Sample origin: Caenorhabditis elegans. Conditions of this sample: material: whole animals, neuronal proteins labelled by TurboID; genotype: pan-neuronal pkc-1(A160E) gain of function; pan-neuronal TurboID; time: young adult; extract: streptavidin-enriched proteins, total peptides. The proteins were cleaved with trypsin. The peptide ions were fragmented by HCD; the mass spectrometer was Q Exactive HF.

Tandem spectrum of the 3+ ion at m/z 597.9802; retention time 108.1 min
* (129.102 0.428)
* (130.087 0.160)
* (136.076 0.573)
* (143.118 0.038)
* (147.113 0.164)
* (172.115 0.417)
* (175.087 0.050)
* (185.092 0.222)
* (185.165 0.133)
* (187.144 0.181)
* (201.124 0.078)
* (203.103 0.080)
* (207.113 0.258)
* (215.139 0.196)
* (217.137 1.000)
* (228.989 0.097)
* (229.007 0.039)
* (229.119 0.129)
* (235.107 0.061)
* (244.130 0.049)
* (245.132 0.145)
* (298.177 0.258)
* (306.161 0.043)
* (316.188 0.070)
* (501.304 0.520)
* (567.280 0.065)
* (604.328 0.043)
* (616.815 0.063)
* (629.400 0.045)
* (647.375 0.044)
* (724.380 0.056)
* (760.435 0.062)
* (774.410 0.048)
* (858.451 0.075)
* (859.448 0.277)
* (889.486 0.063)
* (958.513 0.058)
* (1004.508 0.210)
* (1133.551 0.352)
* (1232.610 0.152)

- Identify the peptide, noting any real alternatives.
  1. MLTTLVEDEMKPGSLK [99%]

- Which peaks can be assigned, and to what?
  129.10 -> y1-H2O, 130.09 -> y1-NH3, 147.11 -> y1, 185.09 -> internal TT-H2O, 187.14 -> internal LT-CO, 201.12 -> internal SL, 203.10 -> internal TT, 215.14 -> internal LT, 217.14 -> a2, 229.12 -> internal VE, 245.13 -> b2, 298.18 -> internal LTT-H2O, 316.19 -> internal LTT, 501.30 -> y5, 567.28 -> y10++, 616.82 -> y11++, 629.40 -> y6, 760.44 -> y7, 774.41 -> y14++, 889.49 -> y8, 1004.51 -> y9, 1133.55 -> y10, 1232.61 -> y11

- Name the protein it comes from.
  26S proteasome non-ATPase regulatory subunit 2 (rpn-1, Q9GZH5), residues 889 to 904.

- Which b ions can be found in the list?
  b2.

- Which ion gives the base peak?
  Assignment for m/z 217.137: a2, i.e. the first 2 residues (ML), charge 1+, minus CO.